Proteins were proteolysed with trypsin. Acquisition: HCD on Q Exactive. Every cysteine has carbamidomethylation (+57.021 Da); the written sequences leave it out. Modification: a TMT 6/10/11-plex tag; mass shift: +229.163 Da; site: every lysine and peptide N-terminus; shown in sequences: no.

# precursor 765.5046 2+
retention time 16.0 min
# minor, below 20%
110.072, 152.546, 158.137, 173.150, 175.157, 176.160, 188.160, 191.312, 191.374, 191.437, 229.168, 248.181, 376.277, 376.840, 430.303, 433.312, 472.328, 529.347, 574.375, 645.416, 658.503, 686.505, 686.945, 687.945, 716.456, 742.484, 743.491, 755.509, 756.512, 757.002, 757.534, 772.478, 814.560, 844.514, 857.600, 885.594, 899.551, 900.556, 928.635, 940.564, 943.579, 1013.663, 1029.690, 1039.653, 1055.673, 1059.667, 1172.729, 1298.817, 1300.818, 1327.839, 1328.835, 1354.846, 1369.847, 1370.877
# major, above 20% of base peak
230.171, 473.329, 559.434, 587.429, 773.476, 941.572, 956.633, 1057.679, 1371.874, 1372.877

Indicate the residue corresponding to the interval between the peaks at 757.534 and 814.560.
A gap of 57.026 fits glycine (G), residue mass 57.021.

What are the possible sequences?
KVAGAATPK, 99%

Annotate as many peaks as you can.
230.171 → whole tag
376.277 → y1
473.329 → y2
529.347 → b7^2+
559.434 → a1
574.375 → y3
587.429 → b1
645.416 → y4
658.503 → a2
686.505 → b2
716.456 → y5
757.534 → b3
773.476 → y6
814.560 → b4
844.514 → y7
857.600 → a5
885.594 → b5
928.635 → a6
943.579 → y8
956.633 → b6
1029.690 → a7
1057.679 → b7

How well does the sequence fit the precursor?
The theoretical value, m/z 765.5028, yields a relative error of +2.4 ppm.

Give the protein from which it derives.
Histone H1.3 (H1-3, P16402), residues 141 to 149.

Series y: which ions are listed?
y1, y2, y3, y4, y5, y6, y7 and y8.